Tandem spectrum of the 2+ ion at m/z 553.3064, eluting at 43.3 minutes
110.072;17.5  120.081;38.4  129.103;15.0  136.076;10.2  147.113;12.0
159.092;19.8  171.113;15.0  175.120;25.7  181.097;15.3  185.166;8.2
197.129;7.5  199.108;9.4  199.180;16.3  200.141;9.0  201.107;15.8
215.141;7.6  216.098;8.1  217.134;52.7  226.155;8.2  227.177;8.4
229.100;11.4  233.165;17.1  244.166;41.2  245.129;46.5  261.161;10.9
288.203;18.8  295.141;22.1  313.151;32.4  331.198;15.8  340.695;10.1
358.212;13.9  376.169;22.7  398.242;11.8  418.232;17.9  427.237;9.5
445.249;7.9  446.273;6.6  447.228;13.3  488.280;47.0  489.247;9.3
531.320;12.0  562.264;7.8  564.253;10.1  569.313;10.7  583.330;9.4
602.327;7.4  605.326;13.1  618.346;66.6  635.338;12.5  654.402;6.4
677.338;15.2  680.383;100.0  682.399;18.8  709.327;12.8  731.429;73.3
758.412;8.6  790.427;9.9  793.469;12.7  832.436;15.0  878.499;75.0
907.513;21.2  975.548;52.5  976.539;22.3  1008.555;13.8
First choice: PTNLPHAVTR
Estimated confidence: 0.99
Lower-ranked matches: none close
Mods: none | Backbone bonds with an ion: 7 of 9 | Measured neutral mass: 1104.598 Da | Peptide ends: one end was not made by the enzyme | Order taken from the database: A7-T9
Identified fragments: 110.072 (Imm-H), 171.113 (a2), 175.120 (y1), 181.097 (b2-H2O), 199.108 (b2), 295.141 (b3-H2O), 313.151 (b3), 340.695 (y6 2+), 358.212 (y3-NH3), 445.249 (y8-H2O 2+), 446.273 (y4), 583.330 (y5), 680.383 (y6), 793.469 (y7), 907.513 (y8), 1008.555 (y9)

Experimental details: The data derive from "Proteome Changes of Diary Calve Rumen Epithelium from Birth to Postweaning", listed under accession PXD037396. The sample derives from Bos taurus. Experimental condition: strain: Holstein; material: rumen epithelium. Proteolytic enzyme: trypsin. Instrument: Q Exactive HF; fragmentation: HCD.